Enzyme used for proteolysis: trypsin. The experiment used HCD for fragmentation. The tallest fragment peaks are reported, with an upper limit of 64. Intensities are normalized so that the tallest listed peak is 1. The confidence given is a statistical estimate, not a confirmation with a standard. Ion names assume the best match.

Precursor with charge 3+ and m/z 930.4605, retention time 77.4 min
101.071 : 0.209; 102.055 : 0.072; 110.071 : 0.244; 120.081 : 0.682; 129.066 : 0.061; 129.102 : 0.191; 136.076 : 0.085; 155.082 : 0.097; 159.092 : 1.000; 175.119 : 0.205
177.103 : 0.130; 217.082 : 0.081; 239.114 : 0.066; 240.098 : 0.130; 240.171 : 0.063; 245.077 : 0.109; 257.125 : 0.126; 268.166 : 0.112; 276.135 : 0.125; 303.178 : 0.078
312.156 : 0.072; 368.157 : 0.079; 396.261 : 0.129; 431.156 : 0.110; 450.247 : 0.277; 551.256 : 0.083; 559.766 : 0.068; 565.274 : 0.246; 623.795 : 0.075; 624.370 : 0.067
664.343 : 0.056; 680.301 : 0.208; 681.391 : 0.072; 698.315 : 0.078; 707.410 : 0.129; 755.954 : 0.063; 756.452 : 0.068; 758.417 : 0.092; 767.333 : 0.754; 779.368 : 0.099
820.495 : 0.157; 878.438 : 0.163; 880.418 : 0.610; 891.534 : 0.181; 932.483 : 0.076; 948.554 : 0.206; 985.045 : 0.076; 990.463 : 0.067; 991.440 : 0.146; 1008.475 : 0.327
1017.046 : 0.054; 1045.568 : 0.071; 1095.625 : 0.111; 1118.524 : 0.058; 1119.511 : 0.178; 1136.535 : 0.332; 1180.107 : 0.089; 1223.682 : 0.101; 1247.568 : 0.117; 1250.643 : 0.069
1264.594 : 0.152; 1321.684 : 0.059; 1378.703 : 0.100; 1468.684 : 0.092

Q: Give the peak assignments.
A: Imm-Q (101.071) | Imm-E (102.055) | Imm-F (120.081) | int AG (129.066) | int PG (155.082) | Imm-W (159.092) | y1 (175.119) | a2 (217.082) | b2 (245.077) | int QQ (257.125) | int PGI (268.166) | int FQ (276.135) | y2 (303.178) | int PDV (312.156) | int PGIK (396.261) | b3 (431.156) | y3 (450.247) | y9-H2O 2+ (559.766) | y4 (565.274) | y10-H2O 2+ (623.795) | y5 (680.301) | b6 (698.315) | y6 (767.333) | y7 (880.418) | y8-H2O (990.463) | y8 (1008.475) | y9-H2O (1118.524) | y9-NH3 (1119.511) | y9 (1136.535) | y21 2+ (1180.107) | y10-NH3 (1247.568) | b11 (1250.643) | y10 (1264.594) | b12 (1321.684) | b13 (1378.703) | y12 (1468.684)

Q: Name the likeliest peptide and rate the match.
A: DEWPGIKPDVLAGFQQQLSDDFQR, probability 0.99

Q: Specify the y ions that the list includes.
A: y1, y2, y3, y4, y5, y6, y7, y8, y9, y10, y12 and y21.